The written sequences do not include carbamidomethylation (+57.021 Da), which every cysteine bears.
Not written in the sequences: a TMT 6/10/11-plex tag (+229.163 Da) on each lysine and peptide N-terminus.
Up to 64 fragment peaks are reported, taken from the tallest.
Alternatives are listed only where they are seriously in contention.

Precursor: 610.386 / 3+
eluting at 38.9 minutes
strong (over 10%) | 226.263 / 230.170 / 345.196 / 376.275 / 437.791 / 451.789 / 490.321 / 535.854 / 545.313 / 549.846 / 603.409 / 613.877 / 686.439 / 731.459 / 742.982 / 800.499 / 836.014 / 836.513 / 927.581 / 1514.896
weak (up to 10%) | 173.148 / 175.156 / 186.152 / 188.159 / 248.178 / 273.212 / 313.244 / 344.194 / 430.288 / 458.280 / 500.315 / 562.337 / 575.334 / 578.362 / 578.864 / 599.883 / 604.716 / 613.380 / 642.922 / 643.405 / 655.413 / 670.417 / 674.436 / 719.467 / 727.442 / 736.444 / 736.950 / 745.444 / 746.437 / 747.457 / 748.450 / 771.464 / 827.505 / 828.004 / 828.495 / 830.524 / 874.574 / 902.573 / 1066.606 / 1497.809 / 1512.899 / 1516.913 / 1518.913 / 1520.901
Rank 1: DLSKPVGALNK - 0.99
Elemental formula: C74[13C]12H148N17[15N]3O22; Calculated monoisotopic mass: 1828.1391 Da; Share of listed intensity explained: 54%; Bond coverage: 10 of 10; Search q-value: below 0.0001; Source protein: Protein FAN (NSMAF, Q92636); Residues: 358-368; Taxon: Homo sapiens; Observed mass: 1828.136 Da
Fragment assignments: 230.17 is whole tag; 345.20 is b1; 376.28 is y1; 430.29 is a2; 451.79 is b4++; 458.28 is b2; 490.32 is y2; 500.32 is b5++; 545.31 is b3; 549.85 is b6++; 578.36 is b7++; 604.72 is parent-NH3+++; 613.88 is b8++; 642.92 is y8++; 670.42 is b9++; 674.44 is y4; 686.44 is y9++; 727.44 is b10++; 731.46 is y5; 742.98 is y10++; 830.52 is y6; 874.57 is a4; 902.57 is b4; 927.58 is y7

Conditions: The sample originates from Homo sapiens. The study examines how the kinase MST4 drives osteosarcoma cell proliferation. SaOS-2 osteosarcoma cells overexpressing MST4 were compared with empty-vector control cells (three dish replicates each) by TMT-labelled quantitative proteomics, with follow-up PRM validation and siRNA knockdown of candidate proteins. Sample conditions: strain: SaOS-2; material: osteosarcoma cells; tmt mix: MST4 overexpression and empty vector control, three replicates each. Proteolytic enzyme: trypsin. For these measurements the instrument was Orbitrap Fusion and fragmentation was done by HCD.